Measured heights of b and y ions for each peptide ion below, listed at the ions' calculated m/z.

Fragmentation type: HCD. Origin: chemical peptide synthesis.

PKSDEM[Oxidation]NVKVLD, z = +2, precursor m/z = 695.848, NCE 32
1293.64(4) (y11)
1165.54(29) (y10)
1144.57(5) (b10)
1078.51(4) (y9)
1045.50(19) (b9)
963.48(5) (y8)
917.40(65) (b8)
834.44(3) (y7)
818.33(13) (b7)
704.29(6) (b6)
647.32(16) (y11(2+))
629.33(65) (b11(2+))
572.79(100) (b10(2+))
557.26(10) (b5)
523.25(45) (b9(2+))
474.29(30) (y4)
459.21(6) (b8(2+))
428.21(15) (b4)
409.67(7) (b7(2+))
346.20(6) (y3)
313.19(8) (b3)
247.13(25) (y2)
226.15(66) (b2)
134.04(2) (y1)

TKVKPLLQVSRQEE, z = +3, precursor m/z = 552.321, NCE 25
1198.64(3) (y10)
908.59(4) (b8)
875.42(9) (y7)
780.53(5) (b7)
754.45(3) (b13(2+))
747.36(27) (y6)
713.41(19) (y12(2+))
667.45(3) (b6)
663.87(6) (y11(2+))
648.29(23) (y5)
599.82(5) (y10(2+))
561.26(3) (y4)
504.33(5) (b9(2+))
457.31(1) (b4)
454.80(13) (b8(2+))
390.77(5) (b7(2+))
374.19(4) (y6(2+))
329.22(5) (b3)
277.10(3) (y2)
230.15(17) (b2)
148.06(100) (y1)

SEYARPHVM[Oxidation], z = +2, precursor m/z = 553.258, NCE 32
1018.48(2) (y8)
940.46(15) (b8)
889.43(65) (y7)
841.40(100) (b7)
726.37(43) (y6)
704.34(5) (b6)
655.33(16) (y5)
607.28(41) (b5)
509.74(18) (y8(2+))
499.23(25) (y4)
470.74(18) (b8(2+))
451.18(4) (b4)
445.22(45) (y7(2+))
421.20(75) (b7(2+))
402.18(7) (y3)
380.15(14) (b3)
363.69(4) (y6(2+))
265.12(45) (y2)
217.08(68) (b2)
166.05(58) (y1)

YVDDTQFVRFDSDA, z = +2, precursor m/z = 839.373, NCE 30
1415.61(100) (y12)
1386.63(13) (b11)
1300.58(23) (y11)
1185.55(32) (y10)
1124.54(20) (b9)
1084.51(41) (y9)
956.45(59) (y8)
869.37(6) (b7)
809.38(36) (y7)
722.30(6) (b6)
710.31(67) (y6)
493.19(13) (b4)
378.17(17) (b3)
292.11(5) (y3)
263.14(63) (b2)
205.08(8) (y2)

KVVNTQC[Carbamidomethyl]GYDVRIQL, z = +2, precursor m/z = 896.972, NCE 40
1565.77(2) (y13)
1466.71(4) (y12)
1352.66(7) (y11)
1251.61(6) (y10)
1165.53(2) (b10)
1123.56(16) (y9)
963.53(14) (y8)
906.50(3) (y7)
743.44(8) (y6)
628.41(100) (y5)
529.35(11) (y4)
441.28(2) (b4)
373.24(2) (y3)
327.24(14) (b3)
260.16(4) (y2)
228.17(9) (b2)
132.10(2) (y1)

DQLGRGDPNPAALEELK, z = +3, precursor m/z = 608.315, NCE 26
1081.59(6) (y10)
984.54(2) (y9)
953.44(71) (b9)
870.49(83) (y8)
839.40(8) (b8)
790.43(29) (y15(2+))
773.44(23) (y7)
742.35(52) (b7)
733.88(21) (y14(2+))
702.40(63) (y6)
631.37(25) (y5)
627.32(4) (b6)
596.79(4) (b12(2+))
561.27(13) (b11(2+))
541.30(15) (y10(2+))
525.75(19) (b10(2+))
518.28(13) (y4)
477.23(33) (b9(2+))
435.75(100) (y8(2+))
420.20(6) (b8(2+))
389.24(6) (y3)
371.68(6) (b7(2+))
357.18(6) (b3)
260.20(10) (y2)
244.09(42) (b2)
147.11(19) (y1)

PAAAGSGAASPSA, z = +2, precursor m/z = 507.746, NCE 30
741.35(23) (b10)
654.32(15) (b9)
583.28(18) (b8)
512.25(8) (b7)
455.22(5) (b6)
368.19(4) (b5)
361.17(13) (y4)
311.17(9) (b4)
274.14(100) (y3)
240.13(12) (b3)
177.09(8) (y2)
169.10(16) (b2)

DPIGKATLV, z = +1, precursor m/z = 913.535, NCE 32
798.51(45) (y8)
796.46(49) (b8)
701.46(5) (y7)
683.37(52) (b7)
588.37(51) (y6)
582.32(100) (b6)
531.35(23) (y5)
511.29(50) (b5)
403.26(1) (y4)
383.19(44) (b4)
332.22(2) (y3)
326.17(46) (b3)
231.17(3) (y2)
213.09(31) (b2)

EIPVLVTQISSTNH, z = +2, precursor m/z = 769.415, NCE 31
1295.70(27) (y12)
1198.64(12) (y11)
1099.57(76) (y10)
986.49(61) (y9)
887.42(100) (y8)
786.37(18) (y7)
752.46(3) (b7)
658.32(36) (y6)
651.41(4) (b6)
648.35(59) (y12(2+))
552.34(6) (b5)
550.29(4) (y10(2+))
545.23(53) (y5)
458.20(26) (y4)
444.21(3) (y8(2+))
439.26(16) (b4)
371.17(12) (y3)
340.19(8) (b3)
270.12(13) (y2)
243.13(18) (b2)
156.08(17) (y1)

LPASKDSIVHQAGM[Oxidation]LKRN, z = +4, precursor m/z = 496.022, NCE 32
1070.55(4) (y9)
934.49(4) (y17(2+))
933.49(10) (y8)
911.52(2) (b9)
885.97(6) (y16(2+))
850.45(12) (y15(2+))
812.45(4) (b8)
806.93(6) (y14(2+))
805.43(15) (y7)
742.89(35) (y13(2+))
734.40(17) (y6)
699.37(10) (b7)
685.37(17) (y12(2+))
677.38(4) (y5)
641.86(4) (y11(2+))
624.34(6) (b12(2+))
623.33(94) (y17(3+))
590.98(100) (y16(3+))
585.31(67) (y10(2+))
567.30(71) (y15(3+))
538.29(23) (y14(3+))
535.78(85) (y9(2+))
530.34(8) (y4)
524.79(4) (b10(2+))
497.31(2) (b5)
495.59(6) (y13(3+))
467.25(38) (y8(2+))
457.25(19) (y12(3+))
428.24(6) (y11(3+))
417.26(12) (y3)
403.22(17) (y7(2+))
390.55(21) (y10(3+))
369.21(6) (b4)
367.70(6) (y6(2+))
357.52(44) (y9(3+))
350.19(4) (b7(2+))
289.16(10) (y2)
282.18(6) (b3)
265.67(4) (y4(2+))
211.14(25) (b2)
133.06(6) (y1)